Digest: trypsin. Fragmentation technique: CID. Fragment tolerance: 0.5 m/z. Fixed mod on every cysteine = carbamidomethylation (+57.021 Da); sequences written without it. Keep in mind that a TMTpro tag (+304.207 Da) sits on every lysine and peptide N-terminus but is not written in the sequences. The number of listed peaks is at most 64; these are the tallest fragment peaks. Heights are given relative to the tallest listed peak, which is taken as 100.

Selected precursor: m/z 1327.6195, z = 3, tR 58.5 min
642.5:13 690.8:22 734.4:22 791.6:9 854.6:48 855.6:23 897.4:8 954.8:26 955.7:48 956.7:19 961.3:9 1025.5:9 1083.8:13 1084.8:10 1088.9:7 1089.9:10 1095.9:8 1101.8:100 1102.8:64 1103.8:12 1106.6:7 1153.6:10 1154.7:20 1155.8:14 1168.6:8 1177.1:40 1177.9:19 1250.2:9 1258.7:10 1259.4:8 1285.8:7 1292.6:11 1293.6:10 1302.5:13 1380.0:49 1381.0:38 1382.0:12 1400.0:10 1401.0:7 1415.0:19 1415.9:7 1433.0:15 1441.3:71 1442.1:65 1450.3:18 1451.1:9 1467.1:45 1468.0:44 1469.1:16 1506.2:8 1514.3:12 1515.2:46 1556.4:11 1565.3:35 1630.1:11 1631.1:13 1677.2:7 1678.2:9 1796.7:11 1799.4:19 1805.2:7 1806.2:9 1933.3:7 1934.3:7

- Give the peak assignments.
  854.6 y7 | 955.7 y8 | 1083.8 y9 | 1154.7 y10 | 1380.0 y12 | 690.8 y12^2 | 1467.1 y13 | 1630.1 y14 | 897.4 y15^2 | 961.3 y16^2 | 791.6 b5 | 954.8 b6 | 1101.8 b7 | 1285.8 b9 | 1400.0 b10 | 1677.2 b12 | 1805.2 b13 | 1933.3 b14 | 855.6 y7 iso1 | 956.7 y8 iso1 | 1102.8 b7 iso1 | 1155.8 y10 iso1 | 1381.0 y12 iso1 | 1401.0 b10 iso1 | 1468.0 y13 iso1 | 1631.1 y14 iso1 | 1806.2 b13 iso1 | 1934.3 b14 iso1

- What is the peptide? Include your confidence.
  1. SPSSQYFPSNNYQQQQYYSPQAQTPDQQPNR	99%

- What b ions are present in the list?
  b5, b6, b7, b9, b10, b12, b13 and b14.

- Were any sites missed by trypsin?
  No missed sites.

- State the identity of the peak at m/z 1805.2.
  What appears at m/z 1805.2 is b13, namely the first 13 residues (SPSSQYFPSNNYQ), charge 1+.

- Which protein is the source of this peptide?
  SLAIN motif-containing protein 1 (SLAIN1, Q8ND83), residues 364 to 394.